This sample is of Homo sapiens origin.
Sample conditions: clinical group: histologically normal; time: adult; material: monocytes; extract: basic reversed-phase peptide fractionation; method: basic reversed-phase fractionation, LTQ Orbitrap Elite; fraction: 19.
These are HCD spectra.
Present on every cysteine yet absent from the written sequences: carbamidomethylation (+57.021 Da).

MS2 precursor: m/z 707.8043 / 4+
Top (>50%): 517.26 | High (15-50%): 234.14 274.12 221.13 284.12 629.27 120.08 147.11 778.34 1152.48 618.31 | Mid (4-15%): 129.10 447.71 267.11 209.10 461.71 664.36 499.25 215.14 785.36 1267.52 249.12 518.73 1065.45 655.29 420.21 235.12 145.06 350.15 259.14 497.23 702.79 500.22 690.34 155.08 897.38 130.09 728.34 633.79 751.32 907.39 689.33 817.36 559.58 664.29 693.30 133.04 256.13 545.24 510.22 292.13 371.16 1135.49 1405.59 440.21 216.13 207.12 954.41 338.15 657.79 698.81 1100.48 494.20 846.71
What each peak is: 147.11 = y1, 234.14 = y2, 420.21 = y4, 517.26 = y5, 259.14 = y5++, 618.31 = y6, 778.34 = y7, 907.39 = y8, 1065.45 = y10, 1152.48 = y11, 1267.52 = y12, 702.79 = y13++, 751.32 = y14++, 145.06 = b1, 292.13 = b2, 500.22 = b4, 629.27 = b5, 728.34 = b6, 785.36 = b7, 461.71 = b8++, 518.73 = b9++, 664.29 = b12++, 559.58 = b15+++, 129.10 = y1-H2O, 130.09 = y1-NH3, 216.13 = y2-H2O, 499.25 = y5-H2O, 274.12 = b2-H2O, 510.22 = b9-NH3++, 655.29 = b12-H2O++, 155.08 = internal PG, 207.12 = internal PH-CO, 209.10 = internal AH, 235.12 = internal PH, 256.13 = internal TPG, 267.11 = internal HE, 284.12 = internal PGE, 338.15 = internal AHE, 350.15 = internal PHD, 371.16 = internal PGES, 494.20 = internal PHDSG, 120.08 = imm(F), 133.04 = imm(C(cam))
Putative peptide: (carb)-TFAHEVGHNFGSPHDSGTECTPGESK, probability 99%
Modifications: carbamylation on the N-terminus; Theoretical neutral mass: 2827.1892 Da; Share of listed intensity explained: 76%; Cleavages seen: 20 of 25; Neutral mass: 2827.188 Da; Order not fixed by the main ion series: A3-H4, F10-S12, G17-T18, G23-E24